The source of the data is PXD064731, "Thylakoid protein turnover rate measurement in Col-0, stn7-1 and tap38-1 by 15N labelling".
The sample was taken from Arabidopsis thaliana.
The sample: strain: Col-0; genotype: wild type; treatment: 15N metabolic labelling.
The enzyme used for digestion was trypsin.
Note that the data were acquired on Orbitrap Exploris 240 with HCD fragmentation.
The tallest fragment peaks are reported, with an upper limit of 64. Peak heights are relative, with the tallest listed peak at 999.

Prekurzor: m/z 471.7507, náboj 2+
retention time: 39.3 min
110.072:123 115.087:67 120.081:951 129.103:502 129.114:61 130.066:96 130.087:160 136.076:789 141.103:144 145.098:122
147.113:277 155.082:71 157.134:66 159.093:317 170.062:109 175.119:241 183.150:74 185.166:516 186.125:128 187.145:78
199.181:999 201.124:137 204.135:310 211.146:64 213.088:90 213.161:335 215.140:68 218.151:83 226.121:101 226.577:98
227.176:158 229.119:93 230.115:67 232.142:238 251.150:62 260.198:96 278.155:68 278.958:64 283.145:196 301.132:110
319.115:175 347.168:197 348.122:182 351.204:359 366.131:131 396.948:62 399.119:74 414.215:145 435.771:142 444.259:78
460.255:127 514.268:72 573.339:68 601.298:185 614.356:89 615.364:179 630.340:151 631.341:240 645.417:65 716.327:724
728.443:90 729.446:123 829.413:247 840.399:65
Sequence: LLDSYFGK (99%)
Share of listed intensity explained: 52% | Bond coverage: 7 of 7 | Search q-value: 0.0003 | Precursor neutral mass: 941.487 Da
Fragment ions:
ion	m/z
y1	147.113
y2	204.135
y3	351.204
y4	514.268
y5	601.298
y6	716.327
y7	829.413
b2	227.176
y1-H2O	129.103
y1-NH3	130.087
y2-H2O	186.125
a2	199.181
LD-CO internal	201.124
LD internal	229.119
DSY-H2O internal	348.122
DSY internal	366.131
imm F	120.081
imm Y	136.076